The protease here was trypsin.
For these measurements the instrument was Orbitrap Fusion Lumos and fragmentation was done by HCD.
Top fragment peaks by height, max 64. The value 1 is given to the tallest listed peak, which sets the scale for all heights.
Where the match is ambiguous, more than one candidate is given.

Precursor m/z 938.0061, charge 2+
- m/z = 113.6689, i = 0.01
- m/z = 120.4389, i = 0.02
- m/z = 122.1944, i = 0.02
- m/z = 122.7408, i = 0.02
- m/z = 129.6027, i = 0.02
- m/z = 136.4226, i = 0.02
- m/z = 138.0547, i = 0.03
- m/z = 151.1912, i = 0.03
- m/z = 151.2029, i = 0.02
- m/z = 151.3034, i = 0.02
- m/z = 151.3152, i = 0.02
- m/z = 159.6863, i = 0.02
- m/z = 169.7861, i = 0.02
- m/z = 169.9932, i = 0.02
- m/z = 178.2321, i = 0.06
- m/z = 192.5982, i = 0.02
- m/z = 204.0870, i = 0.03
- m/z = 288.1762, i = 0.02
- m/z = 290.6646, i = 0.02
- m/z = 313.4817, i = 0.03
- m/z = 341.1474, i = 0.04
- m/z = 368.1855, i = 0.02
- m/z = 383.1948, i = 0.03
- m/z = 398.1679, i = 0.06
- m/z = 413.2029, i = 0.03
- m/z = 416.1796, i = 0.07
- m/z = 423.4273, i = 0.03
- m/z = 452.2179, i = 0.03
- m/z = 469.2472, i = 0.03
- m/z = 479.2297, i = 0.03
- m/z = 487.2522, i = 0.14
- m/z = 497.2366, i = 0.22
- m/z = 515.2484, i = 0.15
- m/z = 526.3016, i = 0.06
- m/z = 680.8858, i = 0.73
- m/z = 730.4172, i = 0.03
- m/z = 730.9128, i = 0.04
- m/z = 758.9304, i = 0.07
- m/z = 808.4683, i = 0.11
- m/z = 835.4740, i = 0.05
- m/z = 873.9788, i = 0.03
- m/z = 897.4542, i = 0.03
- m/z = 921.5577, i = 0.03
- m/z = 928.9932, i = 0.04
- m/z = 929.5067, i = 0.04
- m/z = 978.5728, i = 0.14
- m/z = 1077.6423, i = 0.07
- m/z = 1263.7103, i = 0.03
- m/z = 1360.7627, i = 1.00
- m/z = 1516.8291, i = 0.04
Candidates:
1. GATEGVPGEVGLGPKPGAGPK	99%
PTMs: none
Calculated monoisotopic mass: 1873.9898 Da
Mass error: +4.2 ppm
Cleavages seen: 10 of 20
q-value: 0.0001
Precursor neutral mass: 1873.998 Da
Residues whose order the peaks leave open: G1-A2, T3-E4, G8-E9, G13-K15, P16-K21
Peak annotations:
- y6, 526.30
- y9, 808.47
- y10, 921.56
- y11, 978.57
- y12, 1077.64
- y14, 1263.71
- y15, 1360.76
- y15 2+, 680.89
- y16 2+, 730.42
- y17, 1516.83
- y17 2+, 758.93
- y19 2+, 873.98
- b5, 416.18
- b6, 515.25
- b4-H2O, 341.15
- b5-H2O, 398.17
- b6-H2O, 497.24
- a6, 487.25
- precursor-H2O 2+, 928.99
- precursor-NH3 2+, 929.51
- int. EGVP, 383.19
- y16 2+ iso1, 730.91